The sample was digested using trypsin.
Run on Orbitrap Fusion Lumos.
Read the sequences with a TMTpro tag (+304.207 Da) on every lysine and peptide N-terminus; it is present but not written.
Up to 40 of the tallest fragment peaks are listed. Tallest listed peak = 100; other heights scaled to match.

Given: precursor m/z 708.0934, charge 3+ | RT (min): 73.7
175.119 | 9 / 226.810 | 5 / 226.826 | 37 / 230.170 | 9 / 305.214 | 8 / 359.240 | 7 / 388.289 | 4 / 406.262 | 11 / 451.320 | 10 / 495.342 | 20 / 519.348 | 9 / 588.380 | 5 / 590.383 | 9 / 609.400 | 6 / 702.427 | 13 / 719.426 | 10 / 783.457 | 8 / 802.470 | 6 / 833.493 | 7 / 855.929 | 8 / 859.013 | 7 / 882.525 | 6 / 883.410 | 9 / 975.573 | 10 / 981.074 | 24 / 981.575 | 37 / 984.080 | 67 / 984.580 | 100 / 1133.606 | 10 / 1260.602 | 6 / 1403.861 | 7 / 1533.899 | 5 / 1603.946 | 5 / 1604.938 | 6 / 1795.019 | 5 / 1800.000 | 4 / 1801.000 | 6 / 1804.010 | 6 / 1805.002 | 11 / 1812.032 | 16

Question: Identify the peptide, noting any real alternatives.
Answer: {"TIAEGELDKVVLAR": "99%"}

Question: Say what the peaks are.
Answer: 175.119 [y1] | 359.240 [y3] | 495.342 [y6++] | 609.400 [y8++] | 1403.861 [y10] | 702.427 [y10++] | 1603.946 [y12] | 802.470 [y12++] | 859.013 [y13++] | 406.262 [b1] | 519.348 [b2] | 590.383 [b3] | 719.426 [b4] | 1133.606 [b8] | 783.457 [b9++] | 882.525 [b11++] | 305.214 [intact tag] | 1604.938 [y12 13C]

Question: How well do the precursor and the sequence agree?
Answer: Using the theoretical m/z of 708.0958, one obtains an error of -3.3 ppm.

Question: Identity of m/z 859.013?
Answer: That's y13++ at m/z 859.013, in other words the last 13 residues (IAEGELDKVVLAR), charge 2+.